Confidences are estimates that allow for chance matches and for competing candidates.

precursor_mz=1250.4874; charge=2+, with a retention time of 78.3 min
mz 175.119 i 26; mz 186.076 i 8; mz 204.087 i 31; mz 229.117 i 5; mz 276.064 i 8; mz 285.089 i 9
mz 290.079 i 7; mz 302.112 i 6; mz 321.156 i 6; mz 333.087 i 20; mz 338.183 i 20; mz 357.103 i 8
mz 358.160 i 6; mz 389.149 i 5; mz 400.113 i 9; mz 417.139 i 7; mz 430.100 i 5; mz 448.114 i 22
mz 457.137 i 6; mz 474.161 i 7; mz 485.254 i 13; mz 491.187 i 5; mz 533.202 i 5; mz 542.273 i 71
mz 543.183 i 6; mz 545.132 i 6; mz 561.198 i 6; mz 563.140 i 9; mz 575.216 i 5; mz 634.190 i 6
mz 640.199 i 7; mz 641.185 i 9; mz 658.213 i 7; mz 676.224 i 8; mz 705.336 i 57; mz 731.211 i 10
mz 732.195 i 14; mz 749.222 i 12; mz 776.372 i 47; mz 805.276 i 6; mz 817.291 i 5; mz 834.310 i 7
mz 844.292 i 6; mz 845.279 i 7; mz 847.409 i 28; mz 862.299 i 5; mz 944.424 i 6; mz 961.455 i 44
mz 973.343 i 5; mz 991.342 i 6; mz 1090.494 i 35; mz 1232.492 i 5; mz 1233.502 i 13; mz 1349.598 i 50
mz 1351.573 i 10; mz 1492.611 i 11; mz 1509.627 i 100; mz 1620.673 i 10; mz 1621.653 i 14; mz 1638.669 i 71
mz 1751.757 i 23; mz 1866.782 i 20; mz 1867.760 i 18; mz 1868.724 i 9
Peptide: WDDGC(cam)DLEC(cam)VC(cam)ENAAYGFYR, 0.99
PTMs: carbamidomethylation on C5, carbamidomethylation on C9 and carbamidomethylation on C11; Mass error: +1.5 ppm; Matched intensity: 78%; Backbone bonds with an ion: 17 of 19; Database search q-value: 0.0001; From protein: Uncharacterized protein (DPMN_176532, A0A9D4E9N2); Location: 1239-1258
Assignments:
m/z 175.12: y(1)+
m/z 338.18: y(2)+
m/z 485.25: y(3)+
m/z 542.27: y(4)+
m/z 705.34: y(5)+
m/z 776.37: y(6)+
m/z 847.41: y(7)+
m/z 961.46: y(8)+
m/z 1090.49: y(9)+
m/z 1349.60: y(11)+
m/z 1509.63: y(12)+
m/z 1638.67: y(13)+
m/z 1751.76: y(14)+
m/z 1866.78: y(15)+
m/z 302.11: b(2)+
m/z 417.14: b(3)+
m/z 474.16: b(4)+
m/z 634.19: b(5)+
m/z 749.22: b(6)+
m/z 862.30: b(7)+
m/z 991.34: b(8)+
m/z 321.16: y(2)-NH3+
m/z 944.42: y(8)-NH3+
m/z 1233.50: y(10)-NH3+
m/z 1492.61: y(12)-NH3+
m/z 1620.67: y(13)-H2O+
m/z 1621.65: y(13)-NH3+
m/z 731.21: b(6)-H2O+
m/z 844.29: b(7)-H2O+
m/z 973.34: b(8)-H2O+
m/z 389.15: a(3)+
m/z 834.31: a(7)+
m/z 229.12: int DL
m/z 276.06: int C(cam)D
m/z 290.08: int EC(cam)
m/z 333.09: int DGC(cam)
m/z 358.16: int DLE
m/z 448.11: int DDGC(cam)

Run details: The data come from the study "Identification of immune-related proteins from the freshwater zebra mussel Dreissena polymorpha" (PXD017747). The material is from Dreissena polymorpha. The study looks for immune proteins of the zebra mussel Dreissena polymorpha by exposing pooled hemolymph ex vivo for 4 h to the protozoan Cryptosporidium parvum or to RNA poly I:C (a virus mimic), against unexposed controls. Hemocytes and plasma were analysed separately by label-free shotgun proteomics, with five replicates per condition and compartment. The protease here was trypsin. The peptides were measured on Q Exactive HF.